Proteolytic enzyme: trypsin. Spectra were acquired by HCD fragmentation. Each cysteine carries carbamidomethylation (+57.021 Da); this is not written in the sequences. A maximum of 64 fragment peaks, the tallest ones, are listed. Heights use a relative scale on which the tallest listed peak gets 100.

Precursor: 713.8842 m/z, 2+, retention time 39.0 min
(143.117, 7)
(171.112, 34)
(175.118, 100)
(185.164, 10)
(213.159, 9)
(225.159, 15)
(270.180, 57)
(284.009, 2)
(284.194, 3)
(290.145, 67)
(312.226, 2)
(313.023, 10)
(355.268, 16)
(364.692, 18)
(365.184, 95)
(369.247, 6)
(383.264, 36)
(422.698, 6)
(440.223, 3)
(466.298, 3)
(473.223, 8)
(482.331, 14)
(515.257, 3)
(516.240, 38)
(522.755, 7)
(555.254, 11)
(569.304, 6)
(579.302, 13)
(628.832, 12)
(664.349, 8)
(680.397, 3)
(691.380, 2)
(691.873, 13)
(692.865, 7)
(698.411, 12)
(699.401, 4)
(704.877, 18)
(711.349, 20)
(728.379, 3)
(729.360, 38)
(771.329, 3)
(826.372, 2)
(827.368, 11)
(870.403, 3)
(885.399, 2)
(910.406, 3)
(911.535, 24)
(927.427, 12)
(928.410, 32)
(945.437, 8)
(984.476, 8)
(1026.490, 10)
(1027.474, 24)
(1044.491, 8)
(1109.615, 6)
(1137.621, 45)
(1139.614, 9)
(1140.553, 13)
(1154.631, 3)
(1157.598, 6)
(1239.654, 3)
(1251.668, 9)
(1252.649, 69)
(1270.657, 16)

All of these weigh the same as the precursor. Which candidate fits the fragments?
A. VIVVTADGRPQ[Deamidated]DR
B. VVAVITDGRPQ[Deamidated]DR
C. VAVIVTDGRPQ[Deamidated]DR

C: VAVIVTDGRPQ[Deamidated]DR. b and y ions matched: 13 for A, 18 for B and 20 for C.

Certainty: secure
Fragment assignments: {"175.118": "y1", "290.145": "y2", "516.240": "y4", "729.360": "y6", "365.184": "y6^2", "422.698": "y7^2", "945.437": "y8", "473.223": "y8^2", "522.755": "y9^2", "579.302": "y10^2", "628.832": "y11^2", "664.349": "y12^2", "171.112": "b2", "270.180": "b3", "383.264": "b4", "482.331": "b5", "698.411": "b7", "911.535": "b9", "1137.621": "b11", "1252.649": "b12", "711.349": "y6-H2O", "826.372": "y7-H2O", "827.368": "y7-NH3", "927.427": "y8-H2O", "928.410": "y8-NH3", "1026.490": "y9-H2O", "1027.474": "y9-NH3", "1140.553": "y10-NH3", "680.397": "b7-H2O", "143.117": "a2", "355.268": "a4", "704.877": "p-H2O^2", "185.164": "internal VI-CO", "213.159": "internal VI", "284.194": "internal AVI", "312.226": "internal VIV", "440.223": "internal GRPQ[Deamidated]"}